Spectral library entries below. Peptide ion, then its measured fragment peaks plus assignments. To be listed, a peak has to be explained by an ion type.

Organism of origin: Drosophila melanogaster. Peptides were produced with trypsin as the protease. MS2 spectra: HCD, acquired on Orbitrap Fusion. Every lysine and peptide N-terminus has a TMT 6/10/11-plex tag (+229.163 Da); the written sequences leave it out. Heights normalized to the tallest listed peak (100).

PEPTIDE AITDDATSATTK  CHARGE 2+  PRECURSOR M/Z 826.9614
m/z 230.170 (100) intact tag
m/z 273.212 (27) a1
m/z 301.207 (71) b1
m/z 376.275 (35) y1
m/z 386.296 (18) a2
m/z 414.291 (42) b2
m/z 477.323 (25) y2
m/z 515.338 (16) b3
m/z 578.370 (25) y3
m/z 630.365 (67) b4
m/z 649.408 (14) y4
m/z 727.383 (3) b5-H2O
m/z 736.439 (19) y5
m/z 745.392 (95) b5
m/z 816.429 (14) b6
m/z 817.953 (8) precursor-H2O++
m/z 837.487 (20) y6
m/z 890.516 (5) y7-H2O
m/z 908.524 (87) y7
m/z 917.476 (5) b7
m/z 986.497 (3) b8-H2O
m/z 1004.509 (4) b8
m/z 1005.545 (4) y8-H2O
m/z 1006.527 (3) y8-NH3
m/z 1023.551 (37) y8
m/z 1057.535 (3) b9-H2O
m/z 1075.546 (5) b9
m/z 1138.577 (10) y9
m/z 1176.593 (4) b10
m/z 1221.612 (3) y10-H2O
m/z 1239.625 (14) y10
m/z 1352.709 (6) y11
Posterior probability: 99%

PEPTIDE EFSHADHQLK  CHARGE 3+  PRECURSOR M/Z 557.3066
m/z 225.098 (14) int SH
m/z 230.170 (85) intact tag
m/z 253.093 (15) int DH
m/z 266.125 (13) int HQ
m/z 324.130 (11) int HAD
m/z 331.218 (9) a1
m/z 356.684 (7) b4-H2O++
m/z 359.213 (21) b1
m/z 365.689 (18) b4++
m/z 376.276 (80) y1
m/z 377.742 (18) y4++
m/z 401.208 (7) b5++
m/z 458.722 (42) b6++
m/z 478.286 (6) a2
m/z 489.360 (100) y2
m/z 506.281 (23) b2
m/z 527.251 (22) b7++
m/z 551.304 (8) precursor-H2O+++
m/z 551.634 (11) precursor-NH3+++
m/z 565.319 (10) a3
m/z 575.303 (12) b3-H2O
m/z 591.281 (17) b8++
m/z 593.313 (63) b3
m/z 599.408 (8) y3-H2O
m/z 600.392 (26) y3-NH3
m/z 617.419 (66) y3
m/z 702.378 (24) a4
m/z 712.361 (6) b4-H2O
m/z 730.372 (33) b4
m/z 754.478 (22) y4
m/z 801.410 (20) b5
m/z 869.505 (10) y5
m/z 916.437 (69) b6
Posterior probability: 99%